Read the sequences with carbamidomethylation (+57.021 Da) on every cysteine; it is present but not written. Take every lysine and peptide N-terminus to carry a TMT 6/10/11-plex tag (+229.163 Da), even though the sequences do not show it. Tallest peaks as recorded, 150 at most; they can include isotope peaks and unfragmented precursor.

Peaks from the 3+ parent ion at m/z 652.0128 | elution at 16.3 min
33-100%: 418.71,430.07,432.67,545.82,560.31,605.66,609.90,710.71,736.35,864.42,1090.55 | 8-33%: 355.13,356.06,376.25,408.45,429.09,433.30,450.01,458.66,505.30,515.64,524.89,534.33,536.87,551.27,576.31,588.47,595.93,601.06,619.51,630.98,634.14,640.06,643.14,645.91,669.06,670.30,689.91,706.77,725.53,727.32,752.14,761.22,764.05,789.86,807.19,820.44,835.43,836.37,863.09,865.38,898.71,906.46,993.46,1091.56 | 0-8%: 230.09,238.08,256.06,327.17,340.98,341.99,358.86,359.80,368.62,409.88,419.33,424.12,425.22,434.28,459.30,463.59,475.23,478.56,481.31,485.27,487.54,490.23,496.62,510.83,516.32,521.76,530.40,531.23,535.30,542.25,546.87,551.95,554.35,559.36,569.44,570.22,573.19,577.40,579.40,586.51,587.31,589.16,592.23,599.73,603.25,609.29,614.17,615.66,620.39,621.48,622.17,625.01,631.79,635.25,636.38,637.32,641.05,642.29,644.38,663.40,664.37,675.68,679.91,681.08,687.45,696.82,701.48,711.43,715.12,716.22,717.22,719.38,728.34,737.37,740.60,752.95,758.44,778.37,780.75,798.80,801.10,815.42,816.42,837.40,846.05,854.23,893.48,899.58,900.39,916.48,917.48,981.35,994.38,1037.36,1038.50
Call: PSAGQGHPSAVCAEK [99%]
PTMs: only the fixed ones
Formula: C77[13C]8H138N22[15N]2O26S
Monoisotopic mass: 1953.0144 Da
Mass error: +1.1 ppm
Bonds covered: 13 of 14
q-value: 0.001
Protein match: Biorientation of chromosomes in cell division protein 1-like 1 (BOD1L1, Q8NFC6)
Position in protein: 2416-2430
Organism: Homo sapiens
Observed mass: 1953.017 Da
Peak labels: y1 376.25, y2 505.30, y3 576.31, y4 736.35, y5 835.43, y5++ 418.71, y6 906.46, y7 993.46, y8 1090.55, y8++ 545.82, y10++ 643.14, y11++ 706.77, b1 327.17, b3 485.27, b4 542.25, b6 727.32, b7 864.42, b7++ 432.67, b9++ 524.89, b10++ 560.31, b11++ 609.90, b12++ 689.91, b13++ 725.53, b14++ 789.86, b10-H2O++ 551.27, y3 isotope 577.40, b6 isotope 728.34, y4 isotope 737.37, y5 isotope 836.37, b7 isotope 865.38, y7 isotope 994.38, y8 isotope 1091.56

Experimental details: This one is from Homo sapiens. The sample: run type: fraction series; strain: Jurkat; material: cells; health: T-cell acute lymphoblastic leukemia cell line; time: 4 hours; tmt channels: vehicle (DMSO) x3, ALV1 1 µM, ALV2 1 µM; fraction: 2. The proteins underwent trypsin digestion. The instrument in this experiment was Orbitrap Fusion Lumos; ions were fragmented by CID. Fragment masses are of low resolution, good to about 0.5 m/z.